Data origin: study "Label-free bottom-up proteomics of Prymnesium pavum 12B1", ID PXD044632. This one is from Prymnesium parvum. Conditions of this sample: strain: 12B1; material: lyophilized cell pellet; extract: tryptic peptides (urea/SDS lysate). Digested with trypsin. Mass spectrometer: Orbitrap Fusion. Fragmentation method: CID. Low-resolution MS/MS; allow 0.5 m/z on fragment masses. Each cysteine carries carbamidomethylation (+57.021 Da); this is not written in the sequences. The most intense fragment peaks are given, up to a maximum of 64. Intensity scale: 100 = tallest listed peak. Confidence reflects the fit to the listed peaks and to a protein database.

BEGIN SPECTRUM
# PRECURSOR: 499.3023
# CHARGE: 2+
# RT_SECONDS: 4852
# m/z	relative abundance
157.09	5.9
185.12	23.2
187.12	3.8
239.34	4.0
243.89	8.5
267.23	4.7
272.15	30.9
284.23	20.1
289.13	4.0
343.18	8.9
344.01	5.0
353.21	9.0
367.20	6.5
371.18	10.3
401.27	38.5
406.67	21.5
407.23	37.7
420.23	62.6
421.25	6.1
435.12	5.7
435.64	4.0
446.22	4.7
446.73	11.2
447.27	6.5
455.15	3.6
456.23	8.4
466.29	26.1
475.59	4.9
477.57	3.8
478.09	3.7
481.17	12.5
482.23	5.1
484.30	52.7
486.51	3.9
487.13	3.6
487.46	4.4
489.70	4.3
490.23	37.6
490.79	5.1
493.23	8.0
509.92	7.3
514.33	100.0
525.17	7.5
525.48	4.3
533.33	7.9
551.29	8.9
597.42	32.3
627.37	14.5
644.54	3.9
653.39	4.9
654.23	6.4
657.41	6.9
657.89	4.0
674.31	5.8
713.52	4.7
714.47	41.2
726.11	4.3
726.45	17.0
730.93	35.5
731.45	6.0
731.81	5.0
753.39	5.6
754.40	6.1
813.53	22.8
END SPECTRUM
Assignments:
y2: 272.15
y3: 401.27
y4: 514.33
y5: 627.37
y6: 714.47
y7: 813.53
y7^2+: 407.23
b2: 185.12
b3: 284.23
b4: 371.18
b5: 484.30
b6: 597.42
b7: 726.45
b4-H2O: 353.21
b5-H2O: 466.29
prec-H2O^2+: 490.23
Likeliest peptide: ALVSLIEPR
Certainty: near certain
Competing matches: n/a
Modifications: none | Formula: C45H80N12O13 | Precursor error: -6.7 ppm | Share of listed intensity explained: 57% | Bonds covered: 6 of 8 | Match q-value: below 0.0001 | Measured neutral mass: 996.590 Da | Residues whose order the peaks leave open: A1-L2, P8-R9